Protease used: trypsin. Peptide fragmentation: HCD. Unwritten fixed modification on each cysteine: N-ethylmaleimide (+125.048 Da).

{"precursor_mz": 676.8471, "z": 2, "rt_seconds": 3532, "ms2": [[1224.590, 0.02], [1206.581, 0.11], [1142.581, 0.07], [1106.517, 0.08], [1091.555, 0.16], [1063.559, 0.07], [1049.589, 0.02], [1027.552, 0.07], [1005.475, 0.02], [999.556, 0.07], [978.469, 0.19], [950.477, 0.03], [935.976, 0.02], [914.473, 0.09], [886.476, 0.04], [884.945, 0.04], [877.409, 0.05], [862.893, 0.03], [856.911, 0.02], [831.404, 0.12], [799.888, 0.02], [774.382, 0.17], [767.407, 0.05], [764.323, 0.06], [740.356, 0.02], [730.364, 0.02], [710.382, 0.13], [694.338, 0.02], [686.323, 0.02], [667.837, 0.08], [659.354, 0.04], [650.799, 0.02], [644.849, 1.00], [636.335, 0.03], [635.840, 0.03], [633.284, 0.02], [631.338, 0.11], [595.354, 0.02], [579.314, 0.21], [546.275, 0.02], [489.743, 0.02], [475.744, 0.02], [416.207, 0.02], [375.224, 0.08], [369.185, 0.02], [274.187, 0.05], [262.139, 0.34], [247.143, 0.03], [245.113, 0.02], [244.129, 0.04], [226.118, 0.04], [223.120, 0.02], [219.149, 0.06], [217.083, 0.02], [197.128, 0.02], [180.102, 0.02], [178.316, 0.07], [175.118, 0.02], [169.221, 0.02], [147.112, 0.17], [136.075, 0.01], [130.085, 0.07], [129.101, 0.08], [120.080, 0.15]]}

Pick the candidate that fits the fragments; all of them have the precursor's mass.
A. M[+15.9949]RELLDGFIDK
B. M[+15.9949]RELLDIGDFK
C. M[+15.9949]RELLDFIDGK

Choice A, M[+15.9949]RELLDGFIDK. Series b and y, matched ions: 14 for A, 7 for B and 7 for C.

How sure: secure, 99%
Interpreted peaks:
| m/z | ion |
|---|---|
| 120.080 | imm(F) |
| 129.101 | y1-18 |
| 130.085 | y1-17 |
| 147.112 | y1 |
| 244.129 | y2-18 |
| 245.113 | y2-17 |
| 262.139 | y2 |
| 375.224 | y3 |
| 416.207 | b7^2 |
| 489.743 | b8^2 |
| 546.275 | b4 |
| 579.314 | y5 |
| 595.354 | b5-64 |
| 644.849 | precursor-64^2 |
| 659.354 | b5 |
| 667.837 | precursor-18^2 |
| 694.338 | y6 |
| 710.382 | b6-64 |
| 767.407 | b7-64 |
| 774.382 | b6 |
| 831.404 | b7 |
| 914.473 | b8-64 |
| 950.477 | a8 |
| 978.469 | b8 |
| 1027.552 | b9-64 |
| 1063.559 | a9 |
| 1091.555 | b9 |
| 1142.581 | b10-64 |
| 1206.581 | b10 |